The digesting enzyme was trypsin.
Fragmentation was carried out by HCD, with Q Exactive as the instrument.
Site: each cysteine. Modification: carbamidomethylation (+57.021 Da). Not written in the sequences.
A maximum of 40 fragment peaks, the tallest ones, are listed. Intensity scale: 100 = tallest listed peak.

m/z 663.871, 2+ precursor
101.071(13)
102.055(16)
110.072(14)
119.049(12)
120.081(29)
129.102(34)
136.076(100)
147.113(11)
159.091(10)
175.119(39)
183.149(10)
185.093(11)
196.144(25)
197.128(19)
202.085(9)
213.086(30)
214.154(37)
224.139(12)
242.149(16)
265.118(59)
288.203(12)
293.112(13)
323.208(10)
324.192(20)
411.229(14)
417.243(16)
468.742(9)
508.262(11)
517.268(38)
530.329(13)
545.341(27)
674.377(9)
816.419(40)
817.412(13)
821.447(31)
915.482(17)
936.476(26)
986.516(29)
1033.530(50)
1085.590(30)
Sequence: QIVAVGNDLELR 99%
Chemical formula: C57H99N17O19; Matched intensity: 34%; Bonds covered: 8 of 11; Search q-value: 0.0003; Observed mass: 1325.727 Da
Explained peaks:
ion	m/z
y7	816.419
y1	175.119
a2	214.154
y10	1085.590
y9	986.516
b3-NH3	324.192
y8	915.482
E immonium	102.055
b2	242.149
y3	417.243
y4	530.329
a1	101.071
y2	288.203
b2-H2O	224.139
b3-H2O	323.208